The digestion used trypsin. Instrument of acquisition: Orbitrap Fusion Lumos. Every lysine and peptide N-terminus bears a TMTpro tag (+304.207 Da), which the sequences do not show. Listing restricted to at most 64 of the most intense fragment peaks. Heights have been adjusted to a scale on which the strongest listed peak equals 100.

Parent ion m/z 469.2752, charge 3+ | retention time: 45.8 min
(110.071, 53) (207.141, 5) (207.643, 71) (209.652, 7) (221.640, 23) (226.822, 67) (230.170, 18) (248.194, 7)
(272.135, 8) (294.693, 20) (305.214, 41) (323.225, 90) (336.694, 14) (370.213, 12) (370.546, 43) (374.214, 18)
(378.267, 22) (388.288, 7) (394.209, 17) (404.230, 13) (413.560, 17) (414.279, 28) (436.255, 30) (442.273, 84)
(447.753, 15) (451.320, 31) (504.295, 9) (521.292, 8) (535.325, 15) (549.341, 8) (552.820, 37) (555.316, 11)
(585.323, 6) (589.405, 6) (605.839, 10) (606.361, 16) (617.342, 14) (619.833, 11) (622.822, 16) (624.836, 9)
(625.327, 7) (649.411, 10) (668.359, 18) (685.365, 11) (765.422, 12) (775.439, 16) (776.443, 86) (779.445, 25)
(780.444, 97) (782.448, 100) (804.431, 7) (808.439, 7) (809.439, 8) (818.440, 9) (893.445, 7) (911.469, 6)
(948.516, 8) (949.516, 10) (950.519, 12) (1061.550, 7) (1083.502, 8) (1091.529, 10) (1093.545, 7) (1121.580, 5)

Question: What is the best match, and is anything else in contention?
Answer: MIGPDHK
P(correct): 0.95
Alternatives: none in contention

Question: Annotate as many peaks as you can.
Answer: {"451.320": "y1", "294.693": "y2++", "436.255": "b1", "549.341": "b2", "606.361": "b3", "818.440": "b5", "782.448": "y4-H2O", "110.071": "imm. H", "305.214": "cleaved tag"}

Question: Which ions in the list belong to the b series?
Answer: b1, b2, b3 and b5.